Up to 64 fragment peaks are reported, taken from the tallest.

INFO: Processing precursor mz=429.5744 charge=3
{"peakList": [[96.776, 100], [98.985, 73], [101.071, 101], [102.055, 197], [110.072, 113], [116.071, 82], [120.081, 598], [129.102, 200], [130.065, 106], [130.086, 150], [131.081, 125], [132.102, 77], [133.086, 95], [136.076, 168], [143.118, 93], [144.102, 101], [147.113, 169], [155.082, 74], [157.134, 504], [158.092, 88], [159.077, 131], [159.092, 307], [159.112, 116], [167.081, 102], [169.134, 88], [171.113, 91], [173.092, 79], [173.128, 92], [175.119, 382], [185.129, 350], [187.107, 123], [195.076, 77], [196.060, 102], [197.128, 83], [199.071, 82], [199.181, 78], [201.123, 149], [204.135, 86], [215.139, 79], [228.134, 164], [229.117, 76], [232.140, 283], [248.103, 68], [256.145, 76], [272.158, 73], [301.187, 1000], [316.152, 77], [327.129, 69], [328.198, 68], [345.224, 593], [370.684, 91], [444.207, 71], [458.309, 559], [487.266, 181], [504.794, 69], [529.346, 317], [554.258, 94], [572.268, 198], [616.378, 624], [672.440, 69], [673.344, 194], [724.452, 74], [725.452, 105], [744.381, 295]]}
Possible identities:
- VQAGSEVSALLGR [confident]
Elemental formula: C54H95N17O19
Calculated mass: 1285.6990 Da
Explained intensity: 34%
Bonds covered: 8 of 12
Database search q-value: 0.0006
Precursor neutral mass: 1285.701 Da
Specificity: one end was not made by the enzyme
Stretches of unproven order: V1-Q2, A3-E6
Fragment annotation:
616.38 → y6
345.22 → y3
458.31 → y4
175.12 → y1
529.35 → y5
232.14 → y2
572.27 → b6
102.06 → imm. E
228.13 → b2
101.07 → imm. Q
554.26 → b6-18
158.09 → y1-17
316.15 → int. SEV
272.16 → int. SAL
328.20 → y3-17

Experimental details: Proteolysis: trypsin. Fragmentation was carried out by HCD, with Q Exactive as the instrument.